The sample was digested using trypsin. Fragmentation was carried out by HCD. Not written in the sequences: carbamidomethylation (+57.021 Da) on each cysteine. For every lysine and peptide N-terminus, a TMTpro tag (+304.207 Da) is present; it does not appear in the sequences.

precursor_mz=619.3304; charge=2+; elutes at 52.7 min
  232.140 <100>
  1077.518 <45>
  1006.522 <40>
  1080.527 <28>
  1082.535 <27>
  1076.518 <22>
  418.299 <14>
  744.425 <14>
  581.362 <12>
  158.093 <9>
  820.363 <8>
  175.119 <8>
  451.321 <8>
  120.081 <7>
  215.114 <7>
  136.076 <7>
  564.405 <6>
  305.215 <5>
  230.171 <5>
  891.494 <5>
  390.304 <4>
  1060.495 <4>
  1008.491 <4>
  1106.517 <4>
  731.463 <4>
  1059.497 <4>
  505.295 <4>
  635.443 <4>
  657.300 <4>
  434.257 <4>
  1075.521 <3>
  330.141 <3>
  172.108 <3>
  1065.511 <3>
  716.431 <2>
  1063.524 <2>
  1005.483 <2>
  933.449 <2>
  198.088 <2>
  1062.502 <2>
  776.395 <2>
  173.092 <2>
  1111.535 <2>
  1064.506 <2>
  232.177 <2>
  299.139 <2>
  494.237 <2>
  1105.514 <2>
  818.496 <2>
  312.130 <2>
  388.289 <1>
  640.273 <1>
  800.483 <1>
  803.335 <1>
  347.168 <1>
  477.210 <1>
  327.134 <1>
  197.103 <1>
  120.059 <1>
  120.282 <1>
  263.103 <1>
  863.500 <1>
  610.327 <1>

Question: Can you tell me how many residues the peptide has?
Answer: Peptide length = 7 residues.

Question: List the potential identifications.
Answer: LYYFN[Deamidated]GR
Posterior probability: 99%

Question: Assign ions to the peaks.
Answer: 232.140: y2, 1006.522: b5, 418.299: b1, 744.425: b3, 581.362: b2, 158.093: y1-NH3, 820.363: y6, 175.119: y1, 120.081: imm(F), 215.114: y2-NH3, 136.076: imm(Y), 305.215: whole tag, 891.494: b4, 390.304: a1, 657.300: y5, 330.141: y3-NH3, 716.431: a3, 299.139: int(YY-CO), 494.237: y4, 640.273: y5-NH3, 803.335: y6-NH3, 347.168: y3, 477.210: y4-NH3, 327.134: int(YY), 263.103: int(FN[Deamidated]), 863.500: a4, 610.327: precursor-H2O++